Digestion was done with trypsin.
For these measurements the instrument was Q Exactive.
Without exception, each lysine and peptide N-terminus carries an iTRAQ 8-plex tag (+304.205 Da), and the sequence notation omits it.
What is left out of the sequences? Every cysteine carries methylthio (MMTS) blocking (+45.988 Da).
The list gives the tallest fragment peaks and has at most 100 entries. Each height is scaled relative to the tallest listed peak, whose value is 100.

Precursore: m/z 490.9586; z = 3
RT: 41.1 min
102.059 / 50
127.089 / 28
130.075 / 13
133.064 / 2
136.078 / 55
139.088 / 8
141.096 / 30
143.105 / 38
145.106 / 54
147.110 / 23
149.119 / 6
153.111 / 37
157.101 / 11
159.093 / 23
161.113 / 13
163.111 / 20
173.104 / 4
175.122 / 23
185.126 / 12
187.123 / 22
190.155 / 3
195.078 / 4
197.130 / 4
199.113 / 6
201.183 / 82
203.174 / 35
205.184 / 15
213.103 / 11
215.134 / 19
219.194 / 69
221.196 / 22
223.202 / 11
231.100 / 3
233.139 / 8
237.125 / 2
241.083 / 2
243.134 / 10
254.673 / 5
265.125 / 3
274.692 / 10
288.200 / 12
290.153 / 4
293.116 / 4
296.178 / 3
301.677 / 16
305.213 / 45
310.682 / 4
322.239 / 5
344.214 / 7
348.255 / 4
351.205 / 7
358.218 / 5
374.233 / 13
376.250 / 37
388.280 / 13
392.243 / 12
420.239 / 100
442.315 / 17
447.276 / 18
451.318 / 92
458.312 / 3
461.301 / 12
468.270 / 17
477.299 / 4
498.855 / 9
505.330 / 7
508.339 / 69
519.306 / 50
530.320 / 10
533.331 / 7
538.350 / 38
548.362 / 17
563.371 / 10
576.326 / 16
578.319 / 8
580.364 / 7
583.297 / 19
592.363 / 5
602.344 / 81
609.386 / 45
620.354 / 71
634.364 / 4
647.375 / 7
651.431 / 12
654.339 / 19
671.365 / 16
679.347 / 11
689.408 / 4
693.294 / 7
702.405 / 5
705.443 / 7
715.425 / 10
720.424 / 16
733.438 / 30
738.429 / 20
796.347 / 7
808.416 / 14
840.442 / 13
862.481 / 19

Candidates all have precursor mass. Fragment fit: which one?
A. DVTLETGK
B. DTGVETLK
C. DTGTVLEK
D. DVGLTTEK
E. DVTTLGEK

A, which is DVTLETGK.

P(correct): 0.99
Identified fragments: 451.318: y1 | 508.339: y2 | 254.673: y2(2+) | 609.386: y3 | 738.429: y4 | 420.239: b1 | 519.306: b2 | 620.354: b3 | 733.438: b4 | 862.481: b5 | 720.424: y4-18 | 468.270: y6-17(2+) | 602.344: b3-18 | 715.425: b4-18 | 392.243: a1 | 592.363: a3 | 705.443: a4 | 305.213: intact tag